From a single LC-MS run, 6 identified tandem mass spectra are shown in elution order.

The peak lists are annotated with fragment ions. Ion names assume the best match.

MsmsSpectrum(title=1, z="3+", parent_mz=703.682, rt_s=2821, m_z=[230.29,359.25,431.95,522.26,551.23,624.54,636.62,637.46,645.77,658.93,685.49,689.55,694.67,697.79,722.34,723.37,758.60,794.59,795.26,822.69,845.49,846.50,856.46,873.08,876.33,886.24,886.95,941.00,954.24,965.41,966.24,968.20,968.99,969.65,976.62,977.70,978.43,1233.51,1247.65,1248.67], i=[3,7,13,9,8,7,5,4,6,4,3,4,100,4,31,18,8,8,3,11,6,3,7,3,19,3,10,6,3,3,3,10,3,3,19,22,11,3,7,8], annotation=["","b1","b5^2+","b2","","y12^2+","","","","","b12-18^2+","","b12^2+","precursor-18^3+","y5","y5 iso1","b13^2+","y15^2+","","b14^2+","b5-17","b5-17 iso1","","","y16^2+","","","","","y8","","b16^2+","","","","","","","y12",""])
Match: [+229.1629]-EYPSRPGGAGADQQQYR, secure, 99%

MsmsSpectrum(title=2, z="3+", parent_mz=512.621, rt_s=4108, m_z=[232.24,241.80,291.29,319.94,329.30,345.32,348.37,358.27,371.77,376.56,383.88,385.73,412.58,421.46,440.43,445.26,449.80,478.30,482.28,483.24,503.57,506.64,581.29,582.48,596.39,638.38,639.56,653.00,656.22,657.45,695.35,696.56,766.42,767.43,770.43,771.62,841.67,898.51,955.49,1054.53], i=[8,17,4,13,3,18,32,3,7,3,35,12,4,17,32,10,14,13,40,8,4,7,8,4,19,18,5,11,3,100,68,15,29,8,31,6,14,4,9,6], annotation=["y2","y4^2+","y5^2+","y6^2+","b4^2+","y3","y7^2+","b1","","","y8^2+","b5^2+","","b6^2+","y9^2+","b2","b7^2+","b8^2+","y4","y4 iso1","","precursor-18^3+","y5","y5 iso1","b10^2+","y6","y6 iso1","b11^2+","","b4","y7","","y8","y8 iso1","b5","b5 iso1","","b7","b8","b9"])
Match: [+229.1629]-QSPDIAGGVHLGR, secure, 99%

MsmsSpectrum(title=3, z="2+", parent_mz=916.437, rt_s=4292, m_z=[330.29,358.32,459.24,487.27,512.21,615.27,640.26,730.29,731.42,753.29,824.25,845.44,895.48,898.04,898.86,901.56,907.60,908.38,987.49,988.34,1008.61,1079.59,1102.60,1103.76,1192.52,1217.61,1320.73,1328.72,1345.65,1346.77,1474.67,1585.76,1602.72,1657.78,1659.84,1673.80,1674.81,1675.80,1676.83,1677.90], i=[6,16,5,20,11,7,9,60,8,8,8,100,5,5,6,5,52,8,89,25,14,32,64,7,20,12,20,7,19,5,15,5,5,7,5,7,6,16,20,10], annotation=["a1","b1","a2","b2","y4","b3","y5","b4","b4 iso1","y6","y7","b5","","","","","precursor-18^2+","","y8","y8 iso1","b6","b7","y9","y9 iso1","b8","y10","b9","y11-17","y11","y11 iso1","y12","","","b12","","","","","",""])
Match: [+229.1629]-QEQDDYALQSYSR, secure, 99%

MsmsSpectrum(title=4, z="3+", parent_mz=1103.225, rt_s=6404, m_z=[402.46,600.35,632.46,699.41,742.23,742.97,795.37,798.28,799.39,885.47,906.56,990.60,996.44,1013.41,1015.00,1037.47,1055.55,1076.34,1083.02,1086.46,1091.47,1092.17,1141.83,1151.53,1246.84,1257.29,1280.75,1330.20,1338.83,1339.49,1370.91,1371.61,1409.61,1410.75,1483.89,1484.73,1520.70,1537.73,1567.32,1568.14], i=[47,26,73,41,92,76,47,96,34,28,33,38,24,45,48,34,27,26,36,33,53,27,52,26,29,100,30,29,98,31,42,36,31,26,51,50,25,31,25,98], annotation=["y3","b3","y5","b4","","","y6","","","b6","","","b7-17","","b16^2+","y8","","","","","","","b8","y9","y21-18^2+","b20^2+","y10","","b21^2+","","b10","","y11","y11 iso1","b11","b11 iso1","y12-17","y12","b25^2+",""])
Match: [+229.1629]-EQIVVSQQTQISSLQEENNQYTENIR, secure, 99%

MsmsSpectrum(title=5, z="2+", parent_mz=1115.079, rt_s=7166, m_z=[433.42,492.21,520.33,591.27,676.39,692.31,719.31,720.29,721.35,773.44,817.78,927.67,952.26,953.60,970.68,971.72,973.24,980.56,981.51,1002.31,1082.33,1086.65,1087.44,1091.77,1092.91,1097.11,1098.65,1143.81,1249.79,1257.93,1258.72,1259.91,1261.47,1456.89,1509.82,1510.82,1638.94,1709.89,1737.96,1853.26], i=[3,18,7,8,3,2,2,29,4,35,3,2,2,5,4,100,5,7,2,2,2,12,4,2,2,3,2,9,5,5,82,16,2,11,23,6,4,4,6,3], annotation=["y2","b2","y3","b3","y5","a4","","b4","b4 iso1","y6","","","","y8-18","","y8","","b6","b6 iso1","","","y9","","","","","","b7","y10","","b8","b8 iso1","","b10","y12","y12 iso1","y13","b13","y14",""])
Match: [+229.1629]-FDVEPYYDPTPGVSGK[+229.1629], secure, 99%

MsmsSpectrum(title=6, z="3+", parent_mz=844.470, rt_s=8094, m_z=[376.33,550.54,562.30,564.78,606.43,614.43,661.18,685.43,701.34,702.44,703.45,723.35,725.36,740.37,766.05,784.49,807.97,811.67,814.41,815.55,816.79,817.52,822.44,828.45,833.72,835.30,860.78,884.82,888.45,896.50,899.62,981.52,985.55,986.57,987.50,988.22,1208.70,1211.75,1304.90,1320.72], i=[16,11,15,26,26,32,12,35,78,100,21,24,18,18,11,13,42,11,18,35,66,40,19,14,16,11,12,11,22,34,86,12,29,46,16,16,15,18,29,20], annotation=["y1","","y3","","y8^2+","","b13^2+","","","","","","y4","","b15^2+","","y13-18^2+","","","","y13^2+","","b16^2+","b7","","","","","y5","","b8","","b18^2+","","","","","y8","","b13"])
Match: [+229.1629]-QDLAGGGAPPGGLPLIYYDAK[+229.1629], probable, 90%

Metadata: Organism of origin: Paratrimastix pyriformis. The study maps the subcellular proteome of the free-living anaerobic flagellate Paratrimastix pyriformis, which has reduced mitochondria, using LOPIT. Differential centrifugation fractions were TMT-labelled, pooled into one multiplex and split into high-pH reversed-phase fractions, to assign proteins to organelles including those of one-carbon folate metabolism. Conditions of this sample: material: cells; tmt channels: differential centrifugation subcellular fractions (LOPIT). Digestion: trypsin. Acquisition: CID on Orbitrap Fusion. MS2 resolution: low (0.5 m/z tolerance).